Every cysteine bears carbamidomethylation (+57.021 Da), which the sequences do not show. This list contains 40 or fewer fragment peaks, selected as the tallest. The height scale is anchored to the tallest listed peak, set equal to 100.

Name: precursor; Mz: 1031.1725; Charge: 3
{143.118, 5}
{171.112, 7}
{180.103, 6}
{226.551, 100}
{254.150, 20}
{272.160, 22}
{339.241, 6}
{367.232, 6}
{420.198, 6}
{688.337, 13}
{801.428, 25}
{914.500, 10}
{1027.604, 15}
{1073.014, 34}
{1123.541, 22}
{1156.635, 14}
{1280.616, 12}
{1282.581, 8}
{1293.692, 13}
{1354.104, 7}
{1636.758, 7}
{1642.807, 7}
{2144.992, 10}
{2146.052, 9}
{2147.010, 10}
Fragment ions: y6 (688.337) | y7 +L (801.428) | y8 +I (914.500) | y9 +L (1027.604) | y10 +E (1156.635) | y11 +H (1293.692) | y14 +DSF (1642.807) | y18 (2144.992) | y18^2+ (1073.014) | y19^2+ +T (1123.541) | y23^2+ (1280.616) | b2 +GL (171.112) | b3 +T (272.160) | b3-H2O (254.150) | b4-H2O (367.232) | a2 (143.118)
Possible sequences:
#1 GLTLM[Oxidation]GGTVTPEEFDSFHELILNQEAAR | 0.90
Calculated mass: 3090.4968 Da | Intensity explained: 60% | Backbone bonds with an ion: 12 of 27 | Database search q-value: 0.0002 | Measured neutral mass: 3090.496 Da

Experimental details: The sample was taken from Fomitopsis pinicola. Proteins were digested with trypsin. The instrument was Orbitrap Exploris 480.